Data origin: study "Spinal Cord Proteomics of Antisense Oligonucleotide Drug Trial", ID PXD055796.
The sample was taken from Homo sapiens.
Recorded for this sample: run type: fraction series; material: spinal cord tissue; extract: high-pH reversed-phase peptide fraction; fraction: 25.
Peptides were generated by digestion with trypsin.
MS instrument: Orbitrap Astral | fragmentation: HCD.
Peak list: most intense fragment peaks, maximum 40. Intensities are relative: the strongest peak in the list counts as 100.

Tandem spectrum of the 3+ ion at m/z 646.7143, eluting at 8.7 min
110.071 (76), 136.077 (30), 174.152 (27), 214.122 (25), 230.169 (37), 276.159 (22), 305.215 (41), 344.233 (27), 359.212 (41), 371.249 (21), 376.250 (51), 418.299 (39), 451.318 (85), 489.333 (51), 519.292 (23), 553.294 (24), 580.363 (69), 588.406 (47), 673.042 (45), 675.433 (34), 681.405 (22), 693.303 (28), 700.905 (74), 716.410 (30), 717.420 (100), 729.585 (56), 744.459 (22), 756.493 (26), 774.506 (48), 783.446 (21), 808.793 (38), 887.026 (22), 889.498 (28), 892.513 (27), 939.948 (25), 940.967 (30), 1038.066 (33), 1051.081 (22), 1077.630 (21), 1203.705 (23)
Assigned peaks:
451.318 y1 +K[+304.2071]
580.363 y2 +E
717.420 y3 +H
359.212 y3^2
376.250 b1 +[+304.2071]-A
489.333 b2 +L
588.406 b3 +V
675.433 b4 +S
774.506 b5 +V
756.493 b5-H2O
1203.705 b9-H2O
110.071 imm(H)
305.215 tag ion
Rank 1: [+304.2071]-ALVSVVNSFHEK[+304.2071]
ID confidence: very strong, 99%
Modified residues: a TMTpro tag on the N-terminus and a TMTpro tag on K12
Formula: C76[13C]14H146N18[15N]4O24
Error: -1.1 ppm
Intensity explained: 46%
Source protein: Nesprin-1 (SYNE1, Q8NF91)
Residues: 5147-5158
Protein's organism: Homo sapiens